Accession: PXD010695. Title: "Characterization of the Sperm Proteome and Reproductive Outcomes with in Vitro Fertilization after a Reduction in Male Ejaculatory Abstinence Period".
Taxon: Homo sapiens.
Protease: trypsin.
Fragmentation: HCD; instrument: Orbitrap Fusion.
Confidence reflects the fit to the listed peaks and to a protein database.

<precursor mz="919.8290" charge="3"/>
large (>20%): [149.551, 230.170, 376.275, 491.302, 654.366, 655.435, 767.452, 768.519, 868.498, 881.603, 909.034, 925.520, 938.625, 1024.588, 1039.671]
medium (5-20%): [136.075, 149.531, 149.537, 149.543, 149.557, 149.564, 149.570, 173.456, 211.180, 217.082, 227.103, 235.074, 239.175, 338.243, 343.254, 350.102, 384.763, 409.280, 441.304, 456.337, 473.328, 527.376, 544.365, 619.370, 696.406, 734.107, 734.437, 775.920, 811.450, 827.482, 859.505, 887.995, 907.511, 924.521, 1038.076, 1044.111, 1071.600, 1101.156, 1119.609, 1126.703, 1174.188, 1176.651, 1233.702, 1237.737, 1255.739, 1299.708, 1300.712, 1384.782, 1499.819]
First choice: [TMT6plex]-LLAQLLGTSEEDSM[Oxidation]VGTLYDK[TMT6plex] 99%
Modified residues: a TMT 6/10/11-plex tag on the N-terminus, oxidation on M14 and a TMT 6/10/11-plex tag on K21
Calculated monoisotopic mass: 2756.4560 Da
Precursor mass error: +3.3 ppm
Intensity explained: 65%
Protein's organism: Homo sapiens
Residues the ladder does not order: S13-M14
Annotation: 376.275 [y1] | 491.302 [y2] | 654.366 [y3] | 767.452 [y4] | 868.498 [y5] | 925.520 [y6] | 1024.588 [y7] | 343.254 [b1] | 456.337 [b2] | 527.376 [b3] | 655.435 [b4] | 768.519 [b5] | 881.603 [b6] | 938.625 [b7] | 1039.671 [b8] | 1126.703 [b9] | 1255.739 [b10] | 1384.782 [b11] | 1499.819 [b12] | 907.511 [y6-H2O] | 1237.737 [b10-H2O] | 217.082 [internal SE] | 235.074 [internal SM[Oxidation]] | 350.102 [internal DSM[Oxidation]] | 136.075 [Y immonium] | 230.170 [intact tag]